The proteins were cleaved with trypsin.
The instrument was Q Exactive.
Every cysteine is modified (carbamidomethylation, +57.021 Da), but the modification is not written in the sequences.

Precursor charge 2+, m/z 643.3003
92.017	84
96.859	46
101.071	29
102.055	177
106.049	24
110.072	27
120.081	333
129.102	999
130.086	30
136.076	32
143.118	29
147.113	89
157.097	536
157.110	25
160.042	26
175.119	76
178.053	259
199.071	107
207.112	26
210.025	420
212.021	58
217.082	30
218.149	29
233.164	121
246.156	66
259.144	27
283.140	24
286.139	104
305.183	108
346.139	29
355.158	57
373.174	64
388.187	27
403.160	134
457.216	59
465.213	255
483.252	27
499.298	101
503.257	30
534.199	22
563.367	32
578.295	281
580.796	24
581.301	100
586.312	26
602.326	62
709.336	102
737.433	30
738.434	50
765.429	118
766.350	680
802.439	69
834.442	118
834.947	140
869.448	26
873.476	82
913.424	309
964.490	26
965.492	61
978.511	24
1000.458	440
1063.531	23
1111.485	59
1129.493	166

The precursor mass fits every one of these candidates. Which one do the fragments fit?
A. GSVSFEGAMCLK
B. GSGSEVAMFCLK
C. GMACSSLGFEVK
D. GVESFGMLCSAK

D - GVESFGMLCSAK. Matching b and y ions: 1 for A, 1 for B, 1 for C and 14 for D.

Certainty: 99%
Assigned peaks: imm(E) 102.055 | imm(F) 120.081 | a2 129.102 | y1-NH3 130.086 | y1 147.113 | b2 157.097 | internal ES-H2O 199.071 | internal ES 217.082 | y2 218.149 | b3 286.139 | y3 305.183 | b4-H2O 355.158 | b4 373.174 | y8²⁺ 457.216 | y4 465.213 | y5 578.295 | y6 709.336 | y7 766.350 | y8 913.424 | y9 1000.458 | y10-H2O 1111.485 | y10 1129.493